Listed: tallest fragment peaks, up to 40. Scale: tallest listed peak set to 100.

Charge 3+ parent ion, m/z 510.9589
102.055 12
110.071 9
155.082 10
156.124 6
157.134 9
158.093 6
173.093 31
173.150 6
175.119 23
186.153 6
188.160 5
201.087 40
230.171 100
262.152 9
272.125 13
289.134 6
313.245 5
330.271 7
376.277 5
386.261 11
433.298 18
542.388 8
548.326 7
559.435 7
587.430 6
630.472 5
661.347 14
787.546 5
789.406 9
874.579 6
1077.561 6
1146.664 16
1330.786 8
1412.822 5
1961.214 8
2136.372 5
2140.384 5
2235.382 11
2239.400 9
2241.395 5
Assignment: AEALK[+229.1629]QGNAIMR (0.99)
Theoretical neutral mass: 1529.8551 Da
Mass error: -0.1 ppm
Share of listed intensity explained: 59%
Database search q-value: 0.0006
Protein match: Nuclear pore complex protein Nup107 (NUP107, P57740)
Location: 686-697
Organism: Homo sapiens
Neutral mass: 1529.855 Da
Labelled peaks: 102.055 [Imm-E], 158.093 [y1-NH3], 173.093 [a2], 175.119 [y1], 201.087 [b2], 230.171 [whole tag], 272.125 [b3], 289.134 [y2-NH3], 542.388 [int ALK[+229.1629]], 661.347 [y6], 789.406 [y7], 1146.664 [y8], 1330.786 [y10]

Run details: The sample analysed here came from Homo sapiens. Proteins were cut into peptides with trypsin. Data acquired on Q Exactive HF-X. The software merged each recognised isotope cluster into one peak at charge 1.